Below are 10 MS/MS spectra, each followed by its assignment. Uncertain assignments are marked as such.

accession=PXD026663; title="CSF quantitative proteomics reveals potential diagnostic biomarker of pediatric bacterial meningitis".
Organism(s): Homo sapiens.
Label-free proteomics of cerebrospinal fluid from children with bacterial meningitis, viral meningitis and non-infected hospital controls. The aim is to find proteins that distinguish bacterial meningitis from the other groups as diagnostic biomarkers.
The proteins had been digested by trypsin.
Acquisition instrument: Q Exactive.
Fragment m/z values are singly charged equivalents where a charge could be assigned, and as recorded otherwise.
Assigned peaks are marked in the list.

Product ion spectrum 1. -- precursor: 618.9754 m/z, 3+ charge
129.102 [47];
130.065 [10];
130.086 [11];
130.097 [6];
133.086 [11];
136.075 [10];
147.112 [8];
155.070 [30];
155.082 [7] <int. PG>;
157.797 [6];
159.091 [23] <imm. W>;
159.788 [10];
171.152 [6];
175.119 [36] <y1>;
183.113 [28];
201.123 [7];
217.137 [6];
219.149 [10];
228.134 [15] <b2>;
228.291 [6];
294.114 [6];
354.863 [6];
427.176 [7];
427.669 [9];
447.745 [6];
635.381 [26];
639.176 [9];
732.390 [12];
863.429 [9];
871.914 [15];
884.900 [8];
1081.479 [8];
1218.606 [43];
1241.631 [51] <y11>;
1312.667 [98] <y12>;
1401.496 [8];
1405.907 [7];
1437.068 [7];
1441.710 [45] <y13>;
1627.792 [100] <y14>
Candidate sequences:
  LNWEAPPGAFDSFLLR and a sodium ion in place of a proton (+21.982 Da), position not fixed by the fragments, probability 40%
  another sequence or form, probability 60%
Precursor neutral mass: 1853.904 Da

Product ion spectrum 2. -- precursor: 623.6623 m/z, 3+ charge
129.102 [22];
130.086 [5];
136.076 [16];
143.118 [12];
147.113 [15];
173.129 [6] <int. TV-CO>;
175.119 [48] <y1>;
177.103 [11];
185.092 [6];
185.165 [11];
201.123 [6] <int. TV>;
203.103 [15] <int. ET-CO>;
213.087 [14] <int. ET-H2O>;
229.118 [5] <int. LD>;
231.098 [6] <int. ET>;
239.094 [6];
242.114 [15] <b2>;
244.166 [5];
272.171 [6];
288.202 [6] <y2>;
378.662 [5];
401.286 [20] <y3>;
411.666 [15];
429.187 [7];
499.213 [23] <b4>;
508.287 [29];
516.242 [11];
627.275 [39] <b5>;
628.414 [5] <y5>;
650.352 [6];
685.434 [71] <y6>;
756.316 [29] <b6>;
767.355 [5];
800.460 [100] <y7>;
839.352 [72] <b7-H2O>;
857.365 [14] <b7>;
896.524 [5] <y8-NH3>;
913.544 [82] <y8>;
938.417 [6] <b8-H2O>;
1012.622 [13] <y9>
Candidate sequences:
  (+57.02)-SPEQQETVLDGNLIIR, probability 65%
  SPE(+57.02)QQETVLDGNLIIR, probability 5%
  another sequence or form, probability 30%
Same sequence; the site is what is uncertain.
Precursor neutral mass: 1867.965 Da

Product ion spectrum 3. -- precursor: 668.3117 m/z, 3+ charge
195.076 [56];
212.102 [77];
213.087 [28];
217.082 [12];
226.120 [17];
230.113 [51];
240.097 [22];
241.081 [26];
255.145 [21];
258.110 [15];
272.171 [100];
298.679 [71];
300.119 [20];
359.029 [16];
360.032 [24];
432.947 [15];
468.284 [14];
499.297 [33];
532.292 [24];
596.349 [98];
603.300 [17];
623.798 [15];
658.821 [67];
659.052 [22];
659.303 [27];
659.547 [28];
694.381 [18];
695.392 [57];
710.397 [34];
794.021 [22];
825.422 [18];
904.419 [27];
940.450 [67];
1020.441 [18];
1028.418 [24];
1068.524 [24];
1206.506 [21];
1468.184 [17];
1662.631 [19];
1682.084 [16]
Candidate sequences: not identified
Precursor neutral mass: 2001.913 Da

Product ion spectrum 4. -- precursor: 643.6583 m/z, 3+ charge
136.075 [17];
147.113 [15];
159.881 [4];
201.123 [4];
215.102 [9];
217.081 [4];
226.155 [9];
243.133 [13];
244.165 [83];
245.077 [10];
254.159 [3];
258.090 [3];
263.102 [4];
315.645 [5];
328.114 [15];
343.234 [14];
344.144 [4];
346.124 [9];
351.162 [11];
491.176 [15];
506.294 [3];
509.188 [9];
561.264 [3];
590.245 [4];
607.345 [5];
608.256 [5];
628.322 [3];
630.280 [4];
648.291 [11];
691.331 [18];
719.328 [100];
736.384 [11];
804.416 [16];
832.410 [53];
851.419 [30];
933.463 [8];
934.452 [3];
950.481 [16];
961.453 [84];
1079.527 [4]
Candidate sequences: unidentified
Precursor neutral mass: 1927.953 Da

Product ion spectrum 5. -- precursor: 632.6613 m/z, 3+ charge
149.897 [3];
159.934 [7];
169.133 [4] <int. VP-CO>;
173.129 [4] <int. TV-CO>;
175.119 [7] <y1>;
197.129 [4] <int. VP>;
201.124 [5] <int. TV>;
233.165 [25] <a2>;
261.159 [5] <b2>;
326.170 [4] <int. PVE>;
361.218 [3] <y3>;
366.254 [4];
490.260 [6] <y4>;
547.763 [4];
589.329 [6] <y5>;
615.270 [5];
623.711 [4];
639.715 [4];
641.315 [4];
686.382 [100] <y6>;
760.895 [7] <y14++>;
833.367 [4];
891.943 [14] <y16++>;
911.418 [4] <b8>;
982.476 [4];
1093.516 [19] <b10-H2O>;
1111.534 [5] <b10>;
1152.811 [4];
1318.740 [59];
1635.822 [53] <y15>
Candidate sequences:
  LFDSDPITVTVPVEVSR and a sodium ion in place of a proton (+21.982 Da), position not fixed by the fragments, probability 90%
Precursor neutral mass: 1894.962 Da

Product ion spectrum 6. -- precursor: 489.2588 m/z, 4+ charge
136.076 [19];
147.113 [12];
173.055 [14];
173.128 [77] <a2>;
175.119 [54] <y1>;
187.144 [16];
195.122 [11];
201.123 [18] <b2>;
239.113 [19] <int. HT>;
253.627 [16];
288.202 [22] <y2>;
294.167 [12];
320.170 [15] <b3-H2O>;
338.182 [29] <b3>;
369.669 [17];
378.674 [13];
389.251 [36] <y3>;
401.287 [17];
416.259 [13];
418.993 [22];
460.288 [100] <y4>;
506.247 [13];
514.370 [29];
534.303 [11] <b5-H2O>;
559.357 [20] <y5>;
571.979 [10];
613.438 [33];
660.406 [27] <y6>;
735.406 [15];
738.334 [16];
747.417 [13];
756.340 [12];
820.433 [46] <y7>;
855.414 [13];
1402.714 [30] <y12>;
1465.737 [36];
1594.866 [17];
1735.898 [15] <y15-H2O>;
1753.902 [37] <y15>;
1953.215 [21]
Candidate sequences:
  SLHTLFGDKLC(+57.02)TVATLR + a sodium ion in place of a proton (+21.982 Da) (site open), probability 90%
Precursor neutral mass: 1953.006 Da

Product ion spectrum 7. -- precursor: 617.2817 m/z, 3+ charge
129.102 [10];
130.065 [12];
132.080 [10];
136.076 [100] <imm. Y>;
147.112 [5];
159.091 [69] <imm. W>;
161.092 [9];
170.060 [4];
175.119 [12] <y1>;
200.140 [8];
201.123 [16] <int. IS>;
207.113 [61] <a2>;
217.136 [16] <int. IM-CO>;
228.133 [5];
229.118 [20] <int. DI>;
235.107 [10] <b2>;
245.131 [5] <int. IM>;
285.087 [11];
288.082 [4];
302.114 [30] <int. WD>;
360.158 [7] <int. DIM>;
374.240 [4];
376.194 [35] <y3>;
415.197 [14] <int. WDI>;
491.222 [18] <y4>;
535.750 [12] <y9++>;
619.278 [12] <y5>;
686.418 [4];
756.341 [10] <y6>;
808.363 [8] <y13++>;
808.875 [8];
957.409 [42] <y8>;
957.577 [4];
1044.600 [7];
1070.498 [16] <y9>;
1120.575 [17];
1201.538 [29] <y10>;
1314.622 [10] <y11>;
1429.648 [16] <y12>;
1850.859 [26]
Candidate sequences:
  AYWDIMISNHQN(+0.98)SNR, probability 95%
Molecular formula: C79H116N24O26S
Calculated monoisotopic mass: 1848.8213 Da
Error: +1.0 ppm
Cleavages seen: 11 of 14
Precursor neutral mass: 1848.823 Da

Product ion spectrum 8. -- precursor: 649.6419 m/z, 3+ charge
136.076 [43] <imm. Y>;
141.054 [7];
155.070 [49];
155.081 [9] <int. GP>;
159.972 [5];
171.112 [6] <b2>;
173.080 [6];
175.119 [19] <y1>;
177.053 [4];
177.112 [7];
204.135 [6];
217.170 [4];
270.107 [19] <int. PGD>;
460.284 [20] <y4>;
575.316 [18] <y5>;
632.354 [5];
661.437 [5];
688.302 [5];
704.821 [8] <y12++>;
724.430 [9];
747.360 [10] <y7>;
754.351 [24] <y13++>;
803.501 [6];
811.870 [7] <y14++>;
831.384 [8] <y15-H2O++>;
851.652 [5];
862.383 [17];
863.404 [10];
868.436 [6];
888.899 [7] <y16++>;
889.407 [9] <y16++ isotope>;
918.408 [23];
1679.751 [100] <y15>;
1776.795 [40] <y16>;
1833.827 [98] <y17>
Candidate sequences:
  IGPGDVLTFYDGDDLTAR + a sodium ion in place of a proton (+21.982 Da) (site open), probability 90%
Precursor neutral mass: 1945.904 Da

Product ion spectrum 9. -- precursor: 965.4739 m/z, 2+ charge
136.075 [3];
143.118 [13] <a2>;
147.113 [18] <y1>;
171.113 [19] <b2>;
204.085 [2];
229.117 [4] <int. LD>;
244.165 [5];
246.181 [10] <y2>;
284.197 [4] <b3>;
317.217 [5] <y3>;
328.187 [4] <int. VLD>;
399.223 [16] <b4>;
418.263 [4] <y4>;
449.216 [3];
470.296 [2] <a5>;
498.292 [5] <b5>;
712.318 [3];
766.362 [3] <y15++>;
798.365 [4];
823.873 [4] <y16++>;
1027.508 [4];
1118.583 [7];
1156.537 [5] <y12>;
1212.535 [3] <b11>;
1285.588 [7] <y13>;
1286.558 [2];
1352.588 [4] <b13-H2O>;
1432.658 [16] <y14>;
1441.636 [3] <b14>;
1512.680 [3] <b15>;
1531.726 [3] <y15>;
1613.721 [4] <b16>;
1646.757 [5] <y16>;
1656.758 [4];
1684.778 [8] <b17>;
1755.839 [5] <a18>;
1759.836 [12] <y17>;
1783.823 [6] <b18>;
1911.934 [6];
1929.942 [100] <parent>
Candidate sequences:
  AVLDVFEEGTEASAATAVK plus a sodium ion in place of a proton (+21.982 Da), site not determined, probability 90%
Precursor neutral mass: 1928.933 Da

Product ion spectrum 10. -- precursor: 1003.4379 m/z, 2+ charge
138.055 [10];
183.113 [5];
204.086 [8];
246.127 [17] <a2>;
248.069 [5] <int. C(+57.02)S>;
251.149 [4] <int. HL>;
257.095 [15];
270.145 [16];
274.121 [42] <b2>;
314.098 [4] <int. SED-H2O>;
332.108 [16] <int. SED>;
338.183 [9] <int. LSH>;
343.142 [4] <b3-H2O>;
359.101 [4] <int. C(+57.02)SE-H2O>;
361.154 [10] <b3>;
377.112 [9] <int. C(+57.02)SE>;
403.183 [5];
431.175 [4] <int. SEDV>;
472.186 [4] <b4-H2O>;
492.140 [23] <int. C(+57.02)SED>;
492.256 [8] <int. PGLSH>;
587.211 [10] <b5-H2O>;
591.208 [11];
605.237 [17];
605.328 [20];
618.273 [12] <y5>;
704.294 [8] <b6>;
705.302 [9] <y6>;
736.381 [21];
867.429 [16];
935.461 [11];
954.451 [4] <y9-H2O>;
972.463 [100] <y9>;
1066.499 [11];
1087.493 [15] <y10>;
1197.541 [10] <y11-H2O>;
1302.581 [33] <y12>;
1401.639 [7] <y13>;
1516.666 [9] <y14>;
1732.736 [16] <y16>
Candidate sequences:
  LC(+57.02)SEDVSQDPGLSHLMMS, probability 99%
Molecular formula: C81H132N22O31S3
Calculated monoisotopic mass: 2004.8591 Da
Error: +1.1 ppm
Cleavages seen: 9 of 17
Precursor neutral mass: 2004.861 Da